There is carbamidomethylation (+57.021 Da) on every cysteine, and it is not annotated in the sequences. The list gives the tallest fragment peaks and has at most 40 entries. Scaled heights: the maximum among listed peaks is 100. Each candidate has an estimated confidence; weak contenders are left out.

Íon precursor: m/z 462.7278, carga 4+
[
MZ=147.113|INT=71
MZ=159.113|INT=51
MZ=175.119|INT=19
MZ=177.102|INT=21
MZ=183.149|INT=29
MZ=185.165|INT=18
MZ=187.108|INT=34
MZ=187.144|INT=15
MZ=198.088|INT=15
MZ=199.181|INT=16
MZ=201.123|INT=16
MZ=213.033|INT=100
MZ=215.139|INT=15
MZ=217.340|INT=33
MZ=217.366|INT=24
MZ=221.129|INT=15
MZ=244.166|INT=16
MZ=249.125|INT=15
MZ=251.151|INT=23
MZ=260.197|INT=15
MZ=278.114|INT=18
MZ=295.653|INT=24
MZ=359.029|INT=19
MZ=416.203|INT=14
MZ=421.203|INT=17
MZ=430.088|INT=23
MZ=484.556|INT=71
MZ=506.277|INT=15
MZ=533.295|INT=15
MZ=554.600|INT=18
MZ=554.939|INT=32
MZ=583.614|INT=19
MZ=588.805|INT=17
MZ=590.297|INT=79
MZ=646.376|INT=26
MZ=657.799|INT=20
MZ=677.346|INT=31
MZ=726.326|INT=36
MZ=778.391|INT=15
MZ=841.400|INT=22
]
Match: VSPLHEACLGGHPSCVK
How sure: 90%
Mods: only the fixed ones
Formula: C78H126N24O24S2
Theoretical neutral mass: 1846.8818 Da
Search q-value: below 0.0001
Source protein: Ankyrin repeat and SOCS box containing 9 (ASB9, G3MZM5)
Residues: 81-97
Order not fixed by the main ion series: P3-L4, E6-L9, G10-H12, P13-V16
Peak identities: 147.113 y(1), 590.297 y(5), 295.653 y(5)(2+), 841.400 y(8), 421.203 y(8)(2+), 657.799 y(12)(2+), 726.326 y(13)(2+), 484.556 y(13)(3+), 554.600 y(15)(3+), 416.203 y(15)(4+), 583.614 y(16)(3+), 187.108 b(2), 159.113 a(2), 251.151 internal-LH, 554.939 y(15)(3+)+i

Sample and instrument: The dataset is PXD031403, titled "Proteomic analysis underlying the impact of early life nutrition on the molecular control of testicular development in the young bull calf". This one is from Bos taurus. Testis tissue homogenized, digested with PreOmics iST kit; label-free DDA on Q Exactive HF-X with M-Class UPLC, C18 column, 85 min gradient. Recorded for this sample: material: testes parenchyma. Cleaved with trypsin. How were the ions fragmented? By HCD.